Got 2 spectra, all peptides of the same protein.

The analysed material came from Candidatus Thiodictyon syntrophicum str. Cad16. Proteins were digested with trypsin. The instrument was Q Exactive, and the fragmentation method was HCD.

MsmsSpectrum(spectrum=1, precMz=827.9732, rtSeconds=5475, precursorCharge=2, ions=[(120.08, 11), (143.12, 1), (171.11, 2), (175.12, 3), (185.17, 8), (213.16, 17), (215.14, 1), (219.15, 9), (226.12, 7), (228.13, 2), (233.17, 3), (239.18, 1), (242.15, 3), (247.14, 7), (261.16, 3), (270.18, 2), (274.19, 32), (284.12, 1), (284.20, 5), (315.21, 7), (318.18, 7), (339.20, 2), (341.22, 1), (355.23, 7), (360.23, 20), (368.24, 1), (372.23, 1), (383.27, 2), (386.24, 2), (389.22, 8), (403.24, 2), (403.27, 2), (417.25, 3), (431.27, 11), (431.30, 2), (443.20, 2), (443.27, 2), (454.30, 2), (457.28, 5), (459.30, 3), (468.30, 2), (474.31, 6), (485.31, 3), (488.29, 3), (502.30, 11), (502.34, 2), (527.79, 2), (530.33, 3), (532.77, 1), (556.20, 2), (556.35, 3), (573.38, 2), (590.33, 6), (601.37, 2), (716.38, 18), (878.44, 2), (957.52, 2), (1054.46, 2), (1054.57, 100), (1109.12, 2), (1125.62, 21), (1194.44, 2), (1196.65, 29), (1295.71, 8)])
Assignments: 1054.57: y9, 274.19: y2, 1196.65: y11, 1125.62: y10, 360.23: b3, 716.38: y6, 213.16: b2, 120.08: immonium F, 431.27: int(LFVA), 219.15: int(FV-CO), 389.22: y3, 1295.71: y12, 185.17: a2, 318.18: int(FVA), 226.12: int(PQ), 247.14: int(FV), 530.33: b5, 242.15: int(QL), 233.17: int(LF-CO), 459.30: b4, 261.16: int(LF), 175.12: y1, 488.29: y4, 601.37: b6, 171.11: int(VA), 339.20: int(PQL), 573.38: a6, 502.34: a5, 527.79: y9++, 443.20: int(PMVD), 957.52: y8, 143.12: int(VA-CO)
Suggested sequence: VLFVAAPQLPMVDVR, 99%

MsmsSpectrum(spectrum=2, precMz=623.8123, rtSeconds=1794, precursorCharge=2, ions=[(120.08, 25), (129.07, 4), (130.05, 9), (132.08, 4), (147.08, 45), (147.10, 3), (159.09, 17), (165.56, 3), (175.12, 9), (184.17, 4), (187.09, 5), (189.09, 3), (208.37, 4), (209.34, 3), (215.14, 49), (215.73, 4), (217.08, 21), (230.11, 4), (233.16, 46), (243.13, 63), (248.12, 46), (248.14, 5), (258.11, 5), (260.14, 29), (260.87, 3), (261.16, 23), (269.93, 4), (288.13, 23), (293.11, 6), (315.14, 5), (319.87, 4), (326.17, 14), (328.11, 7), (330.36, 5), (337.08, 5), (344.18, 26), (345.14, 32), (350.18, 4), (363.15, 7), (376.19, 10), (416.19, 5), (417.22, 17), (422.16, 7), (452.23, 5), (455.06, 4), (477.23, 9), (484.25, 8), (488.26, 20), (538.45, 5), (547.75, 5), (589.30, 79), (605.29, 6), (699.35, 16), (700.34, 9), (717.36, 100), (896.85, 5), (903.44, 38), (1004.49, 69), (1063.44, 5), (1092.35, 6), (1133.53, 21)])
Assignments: 717.36: y7, 589.30: y6, 1004.49: y9, 243.13: b2, 215.14: a2, 903.44: y8, 260.14: int(TW-CO), 344.18: b3, 288.13: int(TW), 1133.53: y10, 488.26: y5, 159.09: immonium W, 417.22: y4, 699.35: y7-H2O, 326.17: b3-H2O, 700.34: y7-NH3, 175.12: y1, 315.14: int(WQ), 452.23: y8++, 416.19: int(TWQ), 230.11: int(QT), 350.18: y7-H2O++, 129.07: int(GA)
Suggested sequence: IETWQTANGAR, 99%

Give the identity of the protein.
Peptidase M16 (THSYN_19615, A0A2K8UBH5).

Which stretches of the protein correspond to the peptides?
IETWQTANGAR (74-84), VLFVAAPQLPMVDVR (85-99).

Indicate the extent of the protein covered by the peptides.
5% of the sequence (26 out of 501 residues).